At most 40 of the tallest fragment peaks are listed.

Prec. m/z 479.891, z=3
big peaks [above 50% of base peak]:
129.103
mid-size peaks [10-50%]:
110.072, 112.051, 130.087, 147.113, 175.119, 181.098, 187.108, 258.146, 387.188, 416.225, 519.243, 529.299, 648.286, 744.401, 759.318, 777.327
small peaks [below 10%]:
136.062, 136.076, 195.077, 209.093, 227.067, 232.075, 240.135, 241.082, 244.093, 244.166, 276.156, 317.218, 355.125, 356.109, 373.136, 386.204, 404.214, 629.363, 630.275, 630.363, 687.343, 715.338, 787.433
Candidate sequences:
1. VKAC(cam)TTEEDQEK (very high, 99%)
Modifications: carbamidomethylation on C4 | Molecular formula: C57H96N16O25S | Intensity explained: 50% | Cleavages seen: 6 of 11 | Species: Mus musculus | Order not shown by the fragments: V1-T6
Annotated peaks: 129.103 [y1-H2O]; 130.087 [y1-NH3]; 147.113 [y1]; 258.146 [y2-H2O]; 276.156 [y2]; 355.125 [int. EDQ-H2O]; 373.136 [int. EDQ]; 386.204 [y3-H2O]; 387.188 [y3-NH3]; 404.214 [y3]; 519.243 [y4]; 630.275 [y5-H2O]; 648.286 [y5]; 759.318 [y6-H2O]; 777.327 [y6]

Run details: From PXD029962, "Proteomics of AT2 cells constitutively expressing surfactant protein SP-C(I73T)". Sampled organism(s): Mus musculus. Sample details: strain: C57BL/6J; material: isolated lung alveolar type 2 cells; genotype: Sftpc I73T knock-in (I73T/CreERT). The sample was digested using trypsin. Mass spectrometer: Q Exactive HF. Fragmentation method: HCD.